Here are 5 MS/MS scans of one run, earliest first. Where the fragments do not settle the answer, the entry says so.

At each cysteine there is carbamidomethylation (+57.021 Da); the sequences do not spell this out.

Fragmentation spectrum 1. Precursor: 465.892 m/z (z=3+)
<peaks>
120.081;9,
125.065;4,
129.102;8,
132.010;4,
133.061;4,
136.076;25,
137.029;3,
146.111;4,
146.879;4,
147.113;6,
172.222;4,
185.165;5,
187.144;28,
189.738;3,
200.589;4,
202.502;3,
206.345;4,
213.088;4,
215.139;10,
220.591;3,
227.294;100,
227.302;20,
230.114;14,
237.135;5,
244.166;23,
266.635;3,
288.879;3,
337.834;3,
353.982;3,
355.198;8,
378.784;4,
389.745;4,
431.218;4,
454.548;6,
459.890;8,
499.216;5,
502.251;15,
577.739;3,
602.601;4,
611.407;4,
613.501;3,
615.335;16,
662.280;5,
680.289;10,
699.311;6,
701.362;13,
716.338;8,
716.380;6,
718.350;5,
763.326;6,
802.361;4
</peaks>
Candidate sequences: {"KDEGSYTLEEPK": "90%"}
Chemical formula: C60H94N14O24
Cleavages seen: 5 of 11
Measured neutral mass: 1394.654 Da
Stretches of unproven order: K1-Y6
Annotation: {"y1-H2O": 129.10, "immonium Y": 136.08, "y1": 147.11, "y2": 244.17, "y3-H2O": 355.20, "y7-H2O++": 431.22, "parent-H2O+++": 459.89, "b5-H2O": 499.22, "y4": 502.25, "y5": 615.34, "b6-H2O": 662.28, "b6": 680.29, "y6": 716.38, "b7-H2O": 763.33}

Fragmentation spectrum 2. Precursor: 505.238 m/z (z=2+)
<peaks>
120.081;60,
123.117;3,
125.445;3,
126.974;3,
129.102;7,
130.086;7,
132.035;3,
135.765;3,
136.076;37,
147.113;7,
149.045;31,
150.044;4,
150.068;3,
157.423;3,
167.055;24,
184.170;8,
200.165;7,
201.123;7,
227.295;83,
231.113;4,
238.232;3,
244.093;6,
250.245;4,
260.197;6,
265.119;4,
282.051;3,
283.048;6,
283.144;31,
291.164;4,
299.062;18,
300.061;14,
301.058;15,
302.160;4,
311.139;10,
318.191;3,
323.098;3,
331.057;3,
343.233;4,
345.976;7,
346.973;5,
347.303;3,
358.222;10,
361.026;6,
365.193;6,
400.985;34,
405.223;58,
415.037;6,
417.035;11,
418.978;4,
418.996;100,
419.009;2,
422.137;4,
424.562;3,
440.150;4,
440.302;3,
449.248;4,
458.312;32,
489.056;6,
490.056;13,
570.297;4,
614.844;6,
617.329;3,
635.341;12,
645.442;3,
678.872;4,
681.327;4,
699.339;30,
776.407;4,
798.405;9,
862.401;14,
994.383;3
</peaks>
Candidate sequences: {"FYEYM(+15.99)LK": "99%"}
Chemical formula: C49H68N8O13S
Cleavages seen: 5 of 6
Measured neutral mass: 1008.461 Da
Stretches of unproven order: Y4-M5
Annotation: {"immonium F": 120.08, "y1-H2O": 129.10, "y1-NH3": 130.09, "immonium Y": 136.08, "y1": 147.11, "y2": 260.20, "a2": 283.14, "b2": 311.14, "y3-CH4SO": 343.23, "internal EYM(+15.99)-H2O": 422.14, "internal EYM(+15.99)": 440.15, "y4": 570.30, "y5-CH4SO": 635.34, "y5-H2O": 681.33, "y5": 699.34, "y6-CH4SO": 798.41, "y6": 862.40}

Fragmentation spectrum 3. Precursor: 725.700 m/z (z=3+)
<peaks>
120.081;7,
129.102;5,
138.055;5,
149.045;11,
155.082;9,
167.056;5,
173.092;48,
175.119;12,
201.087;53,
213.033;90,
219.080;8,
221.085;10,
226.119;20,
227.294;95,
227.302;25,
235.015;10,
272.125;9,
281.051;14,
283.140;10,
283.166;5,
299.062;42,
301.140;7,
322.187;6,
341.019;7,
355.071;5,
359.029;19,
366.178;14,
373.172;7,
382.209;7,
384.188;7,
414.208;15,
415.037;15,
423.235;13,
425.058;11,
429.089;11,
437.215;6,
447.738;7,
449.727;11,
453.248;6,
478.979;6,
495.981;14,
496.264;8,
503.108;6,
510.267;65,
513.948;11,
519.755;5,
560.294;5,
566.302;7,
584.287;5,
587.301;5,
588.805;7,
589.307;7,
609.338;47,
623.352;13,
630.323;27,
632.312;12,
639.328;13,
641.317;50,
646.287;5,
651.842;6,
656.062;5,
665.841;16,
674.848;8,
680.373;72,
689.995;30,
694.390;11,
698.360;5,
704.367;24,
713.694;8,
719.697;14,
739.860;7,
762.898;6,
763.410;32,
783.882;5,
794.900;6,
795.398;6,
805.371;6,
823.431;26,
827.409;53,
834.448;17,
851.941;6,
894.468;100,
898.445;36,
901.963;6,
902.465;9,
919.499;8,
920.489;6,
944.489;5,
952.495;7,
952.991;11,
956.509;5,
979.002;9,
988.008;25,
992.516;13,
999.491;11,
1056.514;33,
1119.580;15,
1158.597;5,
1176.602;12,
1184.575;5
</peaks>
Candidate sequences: {"AEATTLHVAPQGTAM(+15.99)AVSTFR": "99%"}
Chemical formula: C93H151N27O31S
Cleavages seen: 17 of 20
Measured neutral mass: 2174.078 Da
Stretches of unproven order: A1-E2, T5-L6, H7-V8
Annotation: {"immonium F": 120.08, "a2": 173.09, "y1": 175.12, "b2": 201.09, "internal AM(+15.99)": 219.08, "internal PQ": 226.12, "b3": 272.13, "internal PQG": 283.14, "y2": 322.19, "b4": 373.17, "y7-CH4SO++": 382.21, "internal PQGT": 384.19, "y7++": 414.21, "y3": 423.24, "b9++": 447.74, "y8++": 449.73, "internal TTLH": 453.25, "b10++": 496.26, "y4": 510.27, "y10-H2O++": 519.76, "b11++": 560.29, "b6": 587.30, "b12++": 588.81, "b12++ iso1": 589.31, "y5": 609.34, "b13-H2O++": 630.32, "y12-H2O++": 632.31, "b13++": 639.33, "y12++": 641.32, "b14-H2O++": 665.84, "b14++": 674.85, "y6": 680.37, "parent-CH4SO+++": 704.37, "parent-H2O+++": 719.70, "y15-CH4SO++": 762.90, "y7-CH4SO": 763.41, "b16++": 783.88, "y15++": 794.90, "y15++ iso1": 795.40, "b8": 823.43, "y7": 827.41, "y8-CH4SO": 834.45, "b9": 894.47, "y8": 898.45, "y17++": 901.96, "y17++ iso1": 902.47, "y18-CH4SO++": 920.49, "y18++": 952.50, "y18++ iso1": 952.99, "y19-H2O++": 979.00, "y19++": 988.01, "y10-CH4SO": 992.52, "y9": 999.49, "y10": 1056.51, "b11": 1119.58, "b12-H2O": 1158.60, "b12": 1176.60, "y11": 1184.58}

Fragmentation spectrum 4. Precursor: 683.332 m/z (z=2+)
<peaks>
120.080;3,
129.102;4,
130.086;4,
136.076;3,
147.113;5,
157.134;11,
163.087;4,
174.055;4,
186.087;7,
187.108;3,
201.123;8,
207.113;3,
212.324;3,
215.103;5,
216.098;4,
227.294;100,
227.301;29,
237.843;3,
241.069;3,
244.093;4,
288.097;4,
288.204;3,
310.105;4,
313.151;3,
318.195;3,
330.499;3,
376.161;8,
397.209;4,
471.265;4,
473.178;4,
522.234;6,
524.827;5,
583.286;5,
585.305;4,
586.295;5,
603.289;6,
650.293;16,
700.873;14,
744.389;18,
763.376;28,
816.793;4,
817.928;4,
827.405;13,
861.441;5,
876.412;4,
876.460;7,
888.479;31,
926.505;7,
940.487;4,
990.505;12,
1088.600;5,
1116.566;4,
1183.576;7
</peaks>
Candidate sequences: unidentified
Measured neutral mass: 1364.649 Da

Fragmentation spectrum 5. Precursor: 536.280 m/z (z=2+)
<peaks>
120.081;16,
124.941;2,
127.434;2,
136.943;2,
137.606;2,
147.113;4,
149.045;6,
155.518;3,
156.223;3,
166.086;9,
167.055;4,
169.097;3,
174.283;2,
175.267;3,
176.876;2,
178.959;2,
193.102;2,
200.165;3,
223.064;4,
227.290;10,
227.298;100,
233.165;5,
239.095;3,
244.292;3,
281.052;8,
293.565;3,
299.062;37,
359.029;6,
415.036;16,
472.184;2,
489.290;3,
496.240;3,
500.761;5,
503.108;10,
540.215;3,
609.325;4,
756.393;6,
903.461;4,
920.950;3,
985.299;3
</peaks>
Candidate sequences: {"APFFLSDFK": "90%"}
Chemical formula: C54H74N10O13
Cleavages seen: 6 of 8
Measured neutral mass: 1070.545 Da
Stretches of unproven order: S6-F8
Annotation: {"immonium F": 120.08, "y1": 147.11, "b2": 169.10, "y4": 496.24, "y8++": 500.76, "y5": 609.33, "y6": 756.39, "y7": 903.46}

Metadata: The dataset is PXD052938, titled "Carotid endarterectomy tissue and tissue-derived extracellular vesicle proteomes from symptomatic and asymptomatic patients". Sample organism: Homo sapiens. Digestion enzyme: trypsin. Note that the data were acquired on Orbitrap Exploris 480 with HCD fragmentation.